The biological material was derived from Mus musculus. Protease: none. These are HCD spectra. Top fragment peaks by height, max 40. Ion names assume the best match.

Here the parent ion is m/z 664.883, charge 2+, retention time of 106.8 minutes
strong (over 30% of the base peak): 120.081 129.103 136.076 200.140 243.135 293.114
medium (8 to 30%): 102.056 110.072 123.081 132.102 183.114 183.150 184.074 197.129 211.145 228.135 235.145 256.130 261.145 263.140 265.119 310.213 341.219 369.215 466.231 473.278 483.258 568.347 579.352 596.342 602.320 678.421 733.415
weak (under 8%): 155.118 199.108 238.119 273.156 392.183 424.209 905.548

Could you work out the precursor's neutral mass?
First m/z − 1.00728, then × 2: 1327.751 Da.

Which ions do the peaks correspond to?
132.10 y_1, 261.15 y_2, 424.21 y_3, 733.42 y_6, 228.14 b_2, 483.26 b_5, 596.34 b_6, 905.55 b_9, 243.14 y_2-H2O, 466.23 b_5-NH3, 200.14 a_2, 568.35 a_6, 183.15 int LP-CO, 199.11 int PT, 211.15 int LP, 235.15 int VY-CO, 238.12 int PTG-H2O, 256.13 int PTG, 263.14 int VY, 265.12 int YE-CO, 293.11 int YE, 310.21 int PIV, 369.22 int LPTG, 392.18 int VYE, 473.28 int PIVY, 579.35 int PTGIPI, 602.32 int PIVYE, 102.06 Imm-E, 136.08 Imm-Y

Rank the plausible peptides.
NLPTGIPIVYEL
Confidence in the match: very strong
Other contenders: none found

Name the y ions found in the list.
y1, y2, y3 and y6.

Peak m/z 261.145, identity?
The signal at m/z 261.145 corresponds to y_2, namely the last 2 residues (EL), charge 1+.

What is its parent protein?
Phosphoglycerate mutase 2 (Pgam2, O70250), residues 209 to 220 (shared; other genes: 1).